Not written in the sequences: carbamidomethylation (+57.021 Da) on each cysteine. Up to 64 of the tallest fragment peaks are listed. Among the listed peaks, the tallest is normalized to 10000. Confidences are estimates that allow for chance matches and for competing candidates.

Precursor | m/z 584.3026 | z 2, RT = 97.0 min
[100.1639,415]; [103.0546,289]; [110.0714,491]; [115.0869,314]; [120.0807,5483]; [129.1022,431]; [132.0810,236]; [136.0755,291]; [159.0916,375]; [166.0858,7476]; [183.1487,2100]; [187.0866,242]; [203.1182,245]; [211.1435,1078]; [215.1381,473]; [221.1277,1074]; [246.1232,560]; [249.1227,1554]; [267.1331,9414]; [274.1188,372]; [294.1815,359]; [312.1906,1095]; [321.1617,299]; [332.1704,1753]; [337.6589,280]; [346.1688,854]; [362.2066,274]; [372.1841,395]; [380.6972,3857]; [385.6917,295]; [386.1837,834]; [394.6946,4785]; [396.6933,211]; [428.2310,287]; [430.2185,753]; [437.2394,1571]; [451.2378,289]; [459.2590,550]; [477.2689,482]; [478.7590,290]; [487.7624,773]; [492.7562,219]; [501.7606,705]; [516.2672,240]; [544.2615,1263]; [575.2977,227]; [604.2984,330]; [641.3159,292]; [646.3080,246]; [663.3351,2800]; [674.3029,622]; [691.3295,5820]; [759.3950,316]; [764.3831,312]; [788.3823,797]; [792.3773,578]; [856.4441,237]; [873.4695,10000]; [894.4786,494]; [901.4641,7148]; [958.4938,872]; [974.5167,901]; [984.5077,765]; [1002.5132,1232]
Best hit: SWRNFPITF
Conf.: almost certain, 99%
Next best: none
Theoretical neutral mass: 1166.5873 Da | Error: +2.9 ppm | Explained intensity: 82% | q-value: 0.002 | Source protein: Myeloid-associated differentiation marker (MYADM, Q96S97) | Location: 97-105 | Organism: Homo sapiens | Measured neutral mass: 1166.591 Da
Assignments:
- 873.4695: a7
- 267.1331: y2
- 166.0858: y1
- 901.4641: b7
- 691.3295: b5
- 120.0807: immonium F
- 394.6946: b6++
- 663.3351: a5
- 183.1487: PI-CO internal
- 249.1227: y2-H2O
- 544.2615: b4
- 1002.5132: b8
- 312.1906: PIT internal
- 211.1435: PI internal
- 974.5167: a8
- 346.1688: b5++
- 386.1837: b6-NH3++
- 788.3823: b6
- 984.5077: b8-H2O
- 430.2185: b3
- 501.7606: b8++
- 674.3029: b5-NH3
- 246.1232: a2
- 459.2590: y4-H2O
- 894.4786: y7
- 477.2689: y4
- 215.1381: IT internal
- 159.0916: immonium W
- 274.1188: b2
- 294.1815: PIT-H2O internal
- 604.2984: WRNF internal
- 385.6917: b6-H2O++
- 451.2378: b7++
- 337.6589: b5-NH3++
- 362.2066: y3-H2O
- 516.2672: a4
- 575.2977: precursor-H2O++
- 492.7562: b8-H2O++

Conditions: The sample is from Homo sapiens. Experimental condition: material: prefrontal cortex, sarkosyl-insoluble filament extract; clinical group: FTLD-TDP type C; extract: sarkosyl-insoluble, chymotrypsin digest; fraction: 5. Digested with chymotrypsin. Mass spectrometer Q Exactive Plus, fragmentation HCD.